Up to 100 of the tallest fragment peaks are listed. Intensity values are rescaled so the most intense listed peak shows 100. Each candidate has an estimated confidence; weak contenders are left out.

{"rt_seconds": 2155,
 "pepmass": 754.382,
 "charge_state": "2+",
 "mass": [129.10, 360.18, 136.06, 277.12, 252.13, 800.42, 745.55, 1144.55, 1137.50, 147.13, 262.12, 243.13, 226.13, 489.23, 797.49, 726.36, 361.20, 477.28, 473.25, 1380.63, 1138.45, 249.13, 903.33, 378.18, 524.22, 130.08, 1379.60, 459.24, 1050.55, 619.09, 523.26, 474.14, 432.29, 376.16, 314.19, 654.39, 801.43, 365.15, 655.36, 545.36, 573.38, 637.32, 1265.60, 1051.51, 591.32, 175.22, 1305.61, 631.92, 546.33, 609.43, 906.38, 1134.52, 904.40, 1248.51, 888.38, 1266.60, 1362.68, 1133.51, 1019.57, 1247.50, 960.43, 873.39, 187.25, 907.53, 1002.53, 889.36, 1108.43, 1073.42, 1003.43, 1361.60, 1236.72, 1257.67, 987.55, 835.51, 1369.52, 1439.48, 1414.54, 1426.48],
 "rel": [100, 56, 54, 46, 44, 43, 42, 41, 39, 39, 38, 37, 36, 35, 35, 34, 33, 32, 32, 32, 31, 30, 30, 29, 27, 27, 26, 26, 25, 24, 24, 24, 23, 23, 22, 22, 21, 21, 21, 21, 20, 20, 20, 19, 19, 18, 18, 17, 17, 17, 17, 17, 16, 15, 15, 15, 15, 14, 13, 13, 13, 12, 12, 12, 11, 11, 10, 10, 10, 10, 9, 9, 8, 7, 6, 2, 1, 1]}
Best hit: KNQSFCPTINLDK (confidence 99%)
Formula: C65H106N18O21S
Calculated monoisotopic mass: 1506.7501 Da
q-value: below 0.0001
Precursor neutral mass: 1506.749 Da
Order not fixed by the main ion series: P7-T8
Identified fragments: {"129.10": "y1-H2O", "147.13": "y1", "226.13": "b2-NH3", "243.13": "b2", "262.12": "y2", "489.23": "y4", "745.55": "precursor-H2O(2+)", "800.42": "y7", "801.43": "y7 isotope", "888.38": "b8-H2O", "903.33": "y8", "904.40": "y8 isotope", "906.38": "b8", "907.53": "b8 isotope", "1002.53": "b9-NH3", "1019.57": "b9", "1050.55": "y9", "1051.51": "y9 isotope", "1133.51": "b10", "1137.50": "y10", "1138.45": "y10 isotope", "1265.60": "y11", "1266.60": "y11 isotope", "1361.60": "b12", "1379.60": "y12"}

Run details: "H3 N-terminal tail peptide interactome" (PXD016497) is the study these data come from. Source species: Xenopus laevis. Experimental condition: material: egg extract; extract: biotinylated H3.3 N-terminal tail peptide pull-down, streptavidin beads. The protease used was trypsin. Spectra were acquired by HCD fragmentation; the instrument was Orbitrap Fusion. Fragment m/z values are accurate only to about 0.5.